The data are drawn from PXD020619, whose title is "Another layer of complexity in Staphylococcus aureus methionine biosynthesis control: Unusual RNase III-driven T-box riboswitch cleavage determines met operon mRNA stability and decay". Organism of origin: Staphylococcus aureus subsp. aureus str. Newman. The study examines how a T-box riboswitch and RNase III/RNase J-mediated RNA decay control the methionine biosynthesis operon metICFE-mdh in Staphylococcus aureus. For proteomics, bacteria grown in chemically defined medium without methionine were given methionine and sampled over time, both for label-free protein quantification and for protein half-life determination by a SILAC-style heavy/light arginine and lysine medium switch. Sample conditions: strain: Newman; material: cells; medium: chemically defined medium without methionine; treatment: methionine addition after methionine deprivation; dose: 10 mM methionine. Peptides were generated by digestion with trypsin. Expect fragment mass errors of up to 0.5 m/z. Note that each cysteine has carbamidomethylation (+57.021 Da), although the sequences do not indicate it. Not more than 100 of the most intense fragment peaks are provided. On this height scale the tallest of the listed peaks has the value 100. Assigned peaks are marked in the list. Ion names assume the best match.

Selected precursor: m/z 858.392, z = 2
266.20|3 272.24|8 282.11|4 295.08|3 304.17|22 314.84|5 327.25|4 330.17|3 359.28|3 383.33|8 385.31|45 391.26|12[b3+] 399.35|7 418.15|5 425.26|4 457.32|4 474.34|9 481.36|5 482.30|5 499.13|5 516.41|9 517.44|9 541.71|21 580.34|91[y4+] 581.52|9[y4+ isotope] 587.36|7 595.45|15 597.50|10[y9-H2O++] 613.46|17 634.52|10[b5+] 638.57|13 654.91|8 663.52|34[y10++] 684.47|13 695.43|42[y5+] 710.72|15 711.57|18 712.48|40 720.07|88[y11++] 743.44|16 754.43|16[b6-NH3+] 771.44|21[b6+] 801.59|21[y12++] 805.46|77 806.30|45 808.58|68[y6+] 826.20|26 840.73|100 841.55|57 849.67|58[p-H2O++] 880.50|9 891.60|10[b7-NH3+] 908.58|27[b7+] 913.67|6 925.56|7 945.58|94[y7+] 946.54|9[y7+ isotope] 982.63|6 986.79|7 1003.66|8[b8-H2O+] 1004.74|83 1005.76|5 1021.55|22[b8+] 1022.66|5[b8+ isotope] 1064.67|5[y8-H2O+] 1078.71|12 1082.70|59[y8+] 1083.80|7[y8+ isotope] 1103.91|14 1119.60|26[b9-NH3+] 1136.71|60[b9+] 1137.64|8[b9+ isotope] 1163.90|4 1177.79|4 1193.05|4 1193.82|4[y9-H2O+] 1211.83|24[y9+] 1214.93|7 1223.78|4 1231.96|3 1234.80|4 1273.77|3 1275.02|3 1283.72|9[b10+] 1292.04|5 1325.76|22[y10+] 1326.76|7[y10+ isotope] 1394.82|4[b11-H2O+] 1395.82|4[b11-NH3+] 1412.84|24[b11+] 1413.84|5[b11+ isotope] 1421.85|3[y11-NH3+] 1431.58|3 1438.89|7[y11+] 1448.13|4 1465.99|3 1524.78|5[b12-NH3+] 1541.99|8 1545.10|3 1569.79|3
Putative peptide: NYLNEHHIDFEER, 99%
PTMs: none | Theoretical neutral mass: 1714.7699 Da | Matched intensity: 52% | Bonds covered: 11 of 12 | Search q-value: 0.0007 | Source protein: Redoxin faimily protein NrdH (nrdH, A0A0H3KC34) | Taxon: Staphylococcus aureus | Precursor neutral mass: 1714.769 Da